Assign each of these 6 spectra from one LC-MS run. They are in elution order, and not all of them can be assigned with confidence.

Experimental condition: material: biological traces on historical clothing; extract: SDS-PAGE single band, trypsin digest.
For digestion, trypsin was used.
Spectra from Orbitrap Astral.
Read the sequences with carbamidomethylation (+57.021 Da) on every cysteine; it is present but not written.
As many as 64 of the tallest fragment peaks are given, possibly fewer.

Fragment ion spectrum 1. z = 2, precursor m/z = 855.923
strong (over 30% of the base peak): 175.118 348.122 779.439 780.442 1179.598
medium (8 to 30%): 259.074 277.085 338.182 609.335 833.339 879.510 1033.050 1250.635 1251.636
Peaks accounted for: 175.118 -> y1+, 259.074 -> int. M(ox)E-H2O, 277.085 -> int. M(ox)E, 338.182 -> y2+, 348.122 -> int. M(ox)EA, 609.335 -> y5+, 779.439 -> y7+, 833.339 -> b8+, 1179.598 -> y11+, 1250.635 -> y12+, 1251.636 -> y12+ isotope
Ranked matches:
  ALM(ox)EAGEDVGLATVYR, 90%

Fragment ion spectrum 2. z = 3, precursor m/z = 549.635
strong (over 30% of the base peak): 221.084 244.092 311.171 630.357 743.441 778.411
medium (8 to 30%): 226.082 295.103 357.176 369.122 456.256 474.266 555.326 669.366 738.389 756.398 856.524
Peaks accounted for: 456.256 -> b4+, 555.326 -> b5+, 669.366 -> b6+, 738.389 -> b7-H2O+, 756.398 -> b7+, 778.411 -> y7+
Ranked matches:
  RAIDVNSISGICLTK, 65%
  RAIDVNSISGLCLTK, 25%

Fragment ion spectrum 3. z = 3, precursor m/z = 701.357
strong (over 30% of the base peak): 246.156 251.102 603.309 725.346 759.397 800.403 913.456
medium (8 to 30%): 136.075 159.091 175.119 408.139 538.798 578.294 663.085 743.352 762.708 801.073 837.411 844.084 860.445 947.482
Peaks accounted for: 175.119 -> y1+, 246.156 -> y2+, 578.294 -> b10++, 603.309 -> y5+, 725.346 -> b6-H2O+, 743.352 -> b6+, 759.397 -> y7+, 860.445 -> y8+, 913.456 -> b8+, 947.482 -> y9+
Ranked matches:
  RPM(ox)LDNLGLESTGVELDAR, 90%

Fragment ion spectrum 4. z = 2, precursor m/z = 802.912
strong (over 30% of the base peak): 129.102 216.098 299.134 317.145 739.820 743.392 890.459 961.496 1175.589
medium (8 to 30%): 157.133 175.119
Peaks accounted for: 129.102 -> y1-H2O+, 216.098 -> b2+, 299.134 -> b3-H2O+, 317.145 -> b3+, 743.392 -> y7+, 890.459 -> y8+, 961.496 -> y9+, 1175.589 -> y11+
Ranked matches:
  SQTIDVAFPIADEAK, 90%

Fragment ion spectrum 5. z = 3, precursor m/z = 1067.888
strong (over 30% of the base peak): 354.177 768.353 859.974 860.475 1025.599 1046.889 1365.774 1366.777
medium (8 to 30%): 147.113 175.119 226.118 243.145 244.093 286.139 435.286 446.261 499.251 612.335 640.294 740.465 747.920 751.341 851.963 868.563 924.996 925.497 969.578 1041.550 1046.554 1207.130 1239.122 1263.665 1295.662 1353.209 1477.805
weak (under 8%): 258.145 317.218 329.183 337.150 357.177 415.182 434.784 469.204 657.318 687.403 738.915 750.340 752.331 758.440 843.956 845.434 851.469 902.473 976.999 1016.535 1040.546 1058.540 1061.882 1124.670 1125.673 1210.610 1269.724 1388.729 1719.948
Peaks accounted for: 175.119 -> y1+, 244.093 -> b3+, 329.183 -> a4+, 357.177 -> b4+, 434.784 -> y7++, 499.251 -> b6+, 612.335 -> b7+, 740.465 -> y6+, 868.563 -> y7+, 1040.546 -> b11-NH3+, 1041.550 -> b11-NH3+ isotope, 1046.554 -> prec-CH4SO+++, 1046.889 -> prec-CH4SO+++ isotope, 1061.882 -> prec-H2O+++, 1207.130 -> y22-CH4SO++, 1210.610 -> y21++, 1239.122 -> y22++, 1263.665 -> y23-CH4SO++, 1295.662 -> y23++
Ranked matches:
  AGDIAALIGM(ox)KDVTTGETLCNADKPIILER, 90%
Likely also present: DGIEPQQPGSVGPLAQIEAVK, charge 2, m/z 1067.06; its peaks: 147.113 -> y1+, 286.139 -> b3+, 317.218 -> y3+, 415.182 -> b4+, 446.261 -> y4+, 640.294 -> b6+, 687.403 -> y6+, 758.440 -> y7+, 768.353 -> b7+, 1025.599 -> y10+, 1124.670 -> y11+, 1365.774 -> y14+

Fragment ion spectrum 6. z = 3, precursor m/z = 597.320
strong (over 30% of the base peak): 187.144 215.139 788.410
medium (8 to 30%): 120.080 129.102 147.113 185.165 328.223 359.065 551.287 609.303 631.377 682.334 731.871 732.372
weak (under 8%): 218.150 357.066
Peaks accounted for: 120.080 -> Imm-F, 129.102 -> y1-H2O+, 147.113 -> y1+, 187.144 -> a2+, 215.139 -> b2+, 218.150 -> y2+, 328.223 -> b3+, 551.287 -> y10++, 631.377 -> y6+, 682.334 -> y12++, 731.871 -> y13++, 732.372 -> y13++ isotope, 788.410 -> y14++
Ranked matches:
  TLLVFDAFHDVADKAK, 90%